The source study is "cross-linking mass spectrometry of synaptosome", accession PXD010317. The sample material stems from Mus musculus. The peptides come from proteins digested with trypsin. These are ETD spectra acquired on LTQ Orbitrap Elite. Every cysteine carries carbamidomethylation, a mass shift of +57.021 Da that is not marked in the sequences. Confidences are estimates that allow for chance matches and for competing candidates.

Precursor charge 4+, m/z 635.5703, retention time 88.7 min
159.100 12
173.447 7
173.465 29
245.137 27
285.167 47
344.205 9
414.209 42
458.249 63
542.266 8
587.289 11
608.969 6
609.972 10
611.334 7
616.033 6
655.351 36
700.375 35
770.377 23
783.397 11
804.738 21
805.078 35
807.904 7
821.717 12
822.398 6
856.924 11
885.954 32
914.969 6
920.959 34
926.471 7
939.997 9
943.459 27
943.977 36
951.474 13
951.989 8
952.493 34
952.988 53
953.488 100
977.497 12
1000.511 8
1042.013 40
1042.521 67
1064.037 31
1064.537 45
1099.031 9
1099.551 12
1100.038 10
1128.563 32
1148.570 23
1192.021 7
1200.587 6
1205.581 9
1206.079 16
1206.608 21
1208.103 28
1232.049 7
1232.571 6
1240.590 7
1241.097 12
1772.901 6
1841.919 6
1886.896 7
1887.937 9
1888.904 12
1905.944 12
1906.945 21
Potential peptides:
  (pyro)-QREQLDRIQSSHSFQLENVNK [high]
PTMs: cyclisation to pyroglutamate on the N-terminus
Precursor error: -2.1 ppm
Matched intensity: 60%
Cleavages seen: 15 of 20
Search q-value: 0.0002
Protein: Golgi membrane protein 1 (Golm1, Q91XA2)
Protein positions: 77-97
Taxon: Mus musculus
Precursor neutral mass: 2538.252 Da
Residues whose order the peaks leave open: I8-S13
Ions assigned: z2 +NK at 245.137; z3 +V at 344.205; z4 +N at 458.249; z5 +E at 587.289; z6 +L at 700.375; z14++ at 807.904; z15++ +R at 885.954; z16++ +D at 943.459; z18++ +QL at 1064.037; z19++ +E at 1128.563; z20++ +R at 1206.608; z20+++ at 804.738; c2 +(pyro)-QR at 285.167; c3 +E at 414.209; c4 +Q at 542.266; c5 +L at 655.351; c6 +D at 770.377; c7 +R at 926.471; c13++ at 783.397; c14++ +F at 856.924; c15++ +Q at 920.959; c16++ +L at 977.497; c17++ +E at 1042.013; c18++ +N at 1099.031; c19++ +V at 1148.570; c20++ +N at 1205.581; z20+++ M+1 at 805.078; c17++ M+1 at 1042.521; z18++ M+1 at 1064.537; c20++ M+1 at 1206.079